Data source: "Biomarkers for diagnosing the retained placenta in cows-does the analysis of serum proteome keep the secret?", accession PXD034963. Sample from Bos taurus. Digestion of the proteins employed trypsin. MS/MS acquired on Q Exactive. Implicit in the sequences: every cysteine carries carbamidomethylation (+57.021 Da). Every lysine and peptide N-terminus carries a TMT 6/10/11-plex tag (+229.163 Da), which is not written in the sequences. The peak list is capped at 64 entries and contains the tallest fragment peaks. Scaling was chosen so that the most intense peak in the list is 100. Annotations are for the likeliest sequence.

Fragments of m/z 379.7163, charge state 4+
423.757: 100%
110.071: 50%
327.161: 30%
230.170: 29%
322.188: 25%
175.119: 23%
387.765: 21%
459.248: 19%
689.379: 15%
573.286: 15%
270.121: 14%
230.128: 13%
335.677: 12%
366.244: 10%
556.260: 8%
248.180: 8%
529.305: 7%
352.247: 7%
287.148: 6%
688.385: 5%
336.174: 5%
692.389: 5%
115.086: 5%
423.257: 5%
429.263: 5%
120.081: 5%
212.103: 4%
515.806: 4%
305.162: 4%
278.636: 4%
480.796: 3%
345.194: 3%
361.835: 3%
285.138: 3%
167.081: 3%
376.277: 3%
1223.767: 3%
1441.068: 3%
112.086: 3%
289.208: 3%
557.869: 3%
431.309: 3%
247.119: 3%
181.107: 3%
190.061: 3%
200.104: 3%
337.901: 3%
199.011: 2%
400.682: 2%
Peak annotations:
mz,ion
110.071,Imm-H
112.086,Imm-R-NH3
120.081,Imm-F
175.119,y1
212.103,int. PN
230.128,y3++
230.170,whole tag
278.636,y4-NH3++
287.148,y4++
289.208,a1
305.162,y2-NH3
322.188,y2
327.161,y5-NH3++
335.677,y5++
366.244,b3++
423.757,b4++
459.248,y3
529.305,b6++
556.260,y4-NH3
573.286,y4
Rank 1: SGKDPNHFR
How sure: very strong, 99%
Also possible: none
PTMs: only the fixed ones
Molecular formula: C61[13C]8H108N18[15N]2O18
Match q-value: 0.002
Precursor neutral mass: 1514.836 Da